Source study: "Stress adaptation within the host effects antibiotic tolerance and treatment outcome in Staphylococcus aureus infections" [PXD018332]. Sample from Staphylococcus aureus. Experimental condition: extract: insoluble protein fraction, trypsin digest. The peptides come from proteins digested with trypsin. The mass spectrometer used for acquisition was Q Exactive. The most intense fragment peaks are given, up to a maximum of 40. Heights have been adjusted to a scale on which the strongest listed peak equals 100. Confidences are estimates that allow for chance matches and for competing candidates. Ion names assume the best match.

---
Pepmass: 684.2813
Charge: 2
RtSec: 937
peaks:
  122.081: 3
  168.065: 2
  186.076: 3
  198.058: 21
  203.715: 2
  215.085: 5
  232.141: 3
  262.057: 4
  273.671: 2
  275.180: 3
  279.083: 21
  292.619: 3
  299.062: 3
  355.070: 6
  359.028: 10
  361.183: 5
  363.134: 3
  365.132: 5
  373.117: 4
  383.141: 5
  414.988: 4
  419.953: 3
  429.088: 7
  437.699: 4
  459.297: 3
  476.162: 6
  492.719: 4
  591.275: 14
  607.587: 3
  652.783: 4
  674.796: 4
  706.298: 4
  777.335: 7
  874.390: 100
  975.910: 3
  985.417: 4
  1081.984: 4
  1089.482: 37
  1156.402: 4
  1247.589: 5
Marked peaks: y8 874.39 | y10 1089.48 | b2 279.08 | y5 591.28 | y7 777.34 | b4-H2O 476.16 | y3 361.18 | b2-CH4SO 215.09 | y8++ 437.70 | y6 706.30 | y9-H2O++ 492.72 | y9-NH3 985.42 | y2 232.14 | int(M(ox)SQ) 363.13
Possible sequences:
1) MM(ox)SQPADTEEGR: favoured, 80%
2) M(ox)MSQPADTEEGR: outside chance, 15%
Organism: Staphylococcus aureus; Neutral mass: 1366.548 Da